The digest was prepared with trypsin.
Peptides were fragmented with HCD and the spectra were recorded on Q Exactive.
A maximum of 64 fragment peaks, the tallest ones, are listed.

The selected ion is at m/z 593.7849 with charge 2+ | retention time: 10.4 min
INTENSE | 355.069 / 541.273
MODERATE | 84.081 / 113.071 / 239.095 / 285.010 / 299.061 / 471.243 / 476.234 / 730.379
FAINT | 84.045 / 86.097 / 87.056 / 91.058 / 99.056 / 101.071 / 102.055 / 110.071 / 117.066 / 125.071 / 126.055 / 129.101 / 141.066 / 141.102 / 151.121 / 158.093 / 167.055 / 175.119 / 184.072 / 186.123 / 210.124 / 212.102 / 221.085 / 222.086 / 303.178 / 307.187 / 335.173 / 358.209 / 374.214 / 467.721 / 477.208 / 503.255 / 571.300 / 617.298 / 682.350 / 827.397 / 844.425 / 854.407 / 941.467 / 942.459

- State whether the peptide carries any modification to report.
  No, none to report.

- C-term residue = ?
  Arginine (R).

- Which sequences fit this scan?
  NMPNLNEAQR, probability 0.99

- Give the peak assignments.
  [(84.05, "imm. E-H2O"), (86.10, "imm. L/I"), (87.06, "a1"), (101.07, "imm. Q"), (102.06, "imm. E"), (158.09, "y1-NH3"), (175.12, "y1"), (303.18, "y2"), (374.21, "y3"), (471.24, "y8^2"), (503.26, "y4"), (617.30, "y5"), (730.38, "y6"), (827.40, "y7-NH3"), (844.43, "y7"), (941.47, "y8")]